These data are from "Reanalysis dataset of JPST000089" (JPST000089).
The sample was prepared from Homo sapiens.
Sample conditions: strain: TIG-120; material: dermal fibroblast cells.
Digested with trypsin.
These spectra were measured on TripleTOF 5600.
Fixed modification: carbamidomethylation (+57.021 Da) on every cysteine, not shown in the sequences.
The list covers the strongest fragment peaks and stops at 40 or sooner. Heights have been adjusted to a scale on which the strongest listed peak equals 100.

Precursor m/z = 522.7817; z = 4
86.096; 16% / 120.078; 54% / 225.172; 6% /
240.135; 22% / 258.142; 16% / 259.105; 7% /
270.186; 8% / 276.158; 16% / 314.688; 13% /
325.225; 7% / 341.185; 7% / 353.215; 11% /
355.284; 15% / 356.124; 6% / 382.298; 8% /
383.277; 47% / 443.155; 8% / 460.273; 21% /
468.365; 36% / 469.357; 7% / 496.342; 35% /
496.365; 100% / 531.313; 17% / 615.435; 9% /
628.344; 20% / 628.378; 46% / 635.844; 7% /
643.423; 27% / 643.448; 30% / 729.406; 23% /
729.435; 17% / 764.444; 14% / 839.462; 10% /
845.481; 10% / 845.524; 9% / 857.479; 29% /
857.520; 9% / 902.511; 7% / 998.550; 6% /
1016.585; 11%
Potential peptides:
1. RLLLFSDGNSQGATPAAIEK (confident, 99%)
Modifications: none
Elemental formula: C91H150N26O30
Mass error: -1.6 ppm
Share of listed intensity explained: 72%
From protein: Collagen alpha-1(VI) chain (COL6A1, P12109)
Protein positions: 938-957
Protein's organism: Homo sapiens
Observed mass: 2087.098 Da
Fragment ions:
276.158 → y2+
460.273 → y4+
531.313 → y5+
628.378 → y6+
314.688 → y6++
729.406 → y7+
857.479 → y9+
383.277 → b3+
496.365 → b4+
643.423 → b5+
845.481 → b7+
902.511 → b8+
258.142 → y2-H2O+
839.462 → y9-H2O+
998.550 → b9-H2O+
355.284 → a3+
468.365 → a4+
615.435 → a5+
240.135 → int PAA
259.105 → int GNS
341.185 → int ATPA
86.096 → imm L/I
120.078 → imm F